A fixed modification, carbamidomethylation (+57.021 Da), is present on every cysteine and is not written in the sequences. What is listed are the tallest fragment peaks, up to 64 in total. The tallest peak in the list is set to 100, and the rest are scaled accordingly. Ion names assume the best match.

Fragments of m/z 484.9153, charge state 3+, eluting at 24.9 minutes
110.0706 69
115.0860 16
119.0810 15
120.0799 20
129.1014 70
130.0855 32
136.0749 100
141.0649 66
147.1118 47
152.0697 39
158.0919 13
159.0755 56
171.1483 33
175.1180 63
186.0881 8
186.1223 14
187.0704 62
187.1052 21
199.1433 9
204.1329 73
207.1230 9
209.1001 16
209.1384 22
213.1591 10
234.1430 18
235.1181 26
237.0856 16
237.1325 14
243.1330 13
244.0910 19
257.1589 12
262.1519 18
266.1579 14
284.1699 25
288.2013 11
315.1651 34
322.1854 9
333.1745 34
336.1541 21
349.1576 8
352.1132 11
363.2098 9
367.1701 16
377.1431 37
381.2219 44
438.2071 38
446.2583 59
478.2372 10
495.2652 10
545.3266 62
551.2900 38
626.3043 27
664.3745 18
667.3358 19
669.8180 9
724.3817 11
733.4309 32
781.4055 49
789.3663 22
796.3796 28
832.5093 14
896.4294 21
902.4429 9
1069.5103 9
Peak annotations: 136.0749 [imm. Y], 129.1014 [y1-H2O], 110.0706 [imm. H], 147.1118 [y1], 381.2219 [y3], 438.2071 [b4], 551.2900 [b5], 130.0855 [y1-NH3], 626.3043 [y5], 284.1699 [y2], 789.3663 [y6], 664.3745 [b6], 367.1701 [b3], 266.1579 [y2-H2O], 495.2652 [y4], 478.2372 [y4-NH3], 363.2098 [y3-H2O], 902.4429 [y7], 322.1854 [internal HAI], 349.1576 [b3-H2O]
Candidates: {"TQHAILYMNPHK": "99%"}
Formula: C65H101N19O17S
Calculated monoisotopic mass: 1451.7344 Da
Backbone bonds with an ion: 9 of 11
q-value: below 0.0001
Species: Homo sapiens
Measured neutral mass: 1451.724 Da

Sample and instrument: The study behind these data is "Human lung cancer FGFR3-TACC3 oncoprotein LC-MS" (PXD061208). Organism(s): Homo sapiens. Recorded for this sample: strain: A549; material: cell lysate immunoprecipitate; extract: anti-FLAG immunoprecipitation. The protease here was trypsin. Instrument: Orbitrap Exploris 480; fragmentation: HCD.